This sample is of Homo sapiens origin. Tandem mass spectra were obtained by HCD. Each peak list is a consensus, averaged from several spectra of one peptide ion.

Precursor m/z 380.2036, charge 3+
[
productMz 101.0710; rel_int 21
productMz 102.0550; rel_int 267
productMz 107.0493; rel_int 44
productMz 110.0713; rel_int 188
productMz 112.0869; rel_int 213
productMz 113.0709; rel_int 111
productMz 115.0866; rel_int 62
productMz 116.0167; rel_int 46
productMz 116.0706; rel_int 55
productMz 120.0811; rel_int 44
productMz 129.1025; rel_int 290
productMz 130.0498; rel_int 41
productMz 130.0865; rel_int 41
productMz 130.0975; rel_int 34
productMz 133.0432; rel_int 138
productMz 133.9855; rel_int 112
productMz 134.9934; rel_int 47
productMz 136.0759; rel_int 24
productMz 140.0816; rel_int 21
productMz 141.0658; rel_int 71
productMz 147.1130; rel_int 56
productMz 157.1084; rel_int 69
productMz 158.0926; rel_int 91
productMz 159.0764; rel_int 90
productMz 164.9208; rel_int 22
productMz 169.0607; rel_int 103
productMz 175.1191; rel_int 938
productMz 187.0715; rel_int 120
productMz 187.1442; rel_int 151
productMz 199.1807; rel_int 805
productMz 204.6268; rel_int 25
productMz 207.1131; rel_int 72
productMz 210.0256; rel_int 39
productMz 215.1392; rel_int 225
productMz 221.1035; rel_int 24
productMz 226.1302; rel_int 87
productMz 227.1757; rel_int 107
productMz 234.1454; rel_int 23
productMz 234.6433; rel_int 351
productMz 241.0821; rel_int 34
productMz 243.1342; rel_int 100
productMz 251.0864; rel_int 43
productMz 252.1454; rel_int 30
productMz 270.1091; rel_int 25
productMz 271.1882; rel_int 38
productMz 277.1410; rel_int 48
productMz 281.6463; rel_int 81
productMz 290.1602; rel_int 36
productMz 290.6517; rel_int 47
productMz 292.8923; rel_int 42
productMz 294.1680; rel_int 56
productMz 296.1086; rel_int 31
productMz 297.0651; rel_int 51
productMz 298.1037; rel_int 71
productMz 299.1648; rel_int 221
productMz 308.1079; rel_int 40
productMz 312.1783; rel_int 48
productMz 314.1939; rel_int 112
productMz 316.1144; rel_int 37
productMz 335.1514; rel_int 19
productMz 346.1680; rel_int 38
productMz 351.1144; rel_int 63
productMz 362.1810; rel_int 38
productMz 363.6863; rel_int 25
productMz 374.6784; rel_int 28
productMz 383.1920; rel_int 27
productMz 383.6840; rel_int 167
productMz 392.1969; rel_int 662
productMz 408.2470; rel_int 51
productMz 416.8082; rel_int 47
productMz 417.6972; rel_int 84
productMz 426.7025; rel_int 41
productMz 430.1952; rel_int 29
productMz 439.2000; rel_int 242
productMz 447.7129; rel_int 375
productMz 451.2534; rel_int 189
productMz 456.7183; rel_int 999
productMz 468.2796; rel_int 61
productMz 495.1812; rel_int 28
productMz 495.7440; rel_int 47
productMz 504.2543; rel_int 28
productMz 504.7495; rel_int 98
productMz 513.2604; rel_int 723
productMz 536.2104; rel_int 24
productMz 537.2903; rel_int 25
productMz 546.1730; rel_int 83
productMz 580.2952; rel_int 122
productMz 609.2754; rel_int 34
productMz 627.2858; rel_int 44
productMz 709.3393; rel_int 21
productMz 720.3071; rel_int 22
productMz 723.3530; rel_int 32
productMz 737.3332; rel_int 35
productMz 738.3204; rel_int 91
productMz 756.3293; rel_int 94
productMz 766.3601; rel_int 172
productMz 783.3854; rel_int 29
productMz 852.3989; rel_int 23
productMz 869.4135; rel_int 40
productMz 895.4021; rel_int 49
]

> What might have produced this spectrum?
LLEEGERHR
Chance of being right: 0.90
Close rivals: LLEGEERHR (prob. 0.10)
The order of two neighbouring residues is in doubt.

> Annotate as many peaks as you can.
E immonium	102.0550
H immonium	110.0713
R-NH3 immonium	112.0869
y_1-H2O+	157.1084
y_1-NH3+	158.0926
int. EG-CO	159.0764
int. EG-H2O	169.0607
y_1+	175.1191
int. EG	187.0715
a_2+	199.1807
int. LE-CO	215.1392
y_3-NH3++	226.1302
b_2+	227.1757
y_3++	234.6433
int. LE	243.1342
y_4-H2O++	290.1602
y_4-NH3++	290.6517
y_2-H2O+	294.1680
int. EEG-H2O	298.1037
y_4++	299.1648
y_2+	312.1783
int. EEG	316.1144
y_6-H2O++	383.1920
y_6-NH3++	383.6840
y_6++	392.1969
y_7-H2O++	447.7129
y_3-NH3+	451.2534
y_7++	456.7183
y_3+	468.2796
y_8-H2O++	504.2543
y_8-NH3++	504.7495
y_8++	513.2604
y_4-NH3+	580.2952
y_6-NH3+	766.3601
y_6+	783.3854
y_7-NH3+	895.4021

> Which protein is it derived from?
GRIP and coiled-coil domain-containing protein 1 (GCC1, Q96CN9), residues 688 to 696.

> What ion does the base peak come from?
At m/z 456.7183 the ion is y_7++, which denotes the last 7 residues (EEGERHR), charge 2+.

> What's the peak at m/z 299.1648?
m/z 299.1648 is labelled y_4++, which refers to the last 4 residues (ERHR), charge 2+.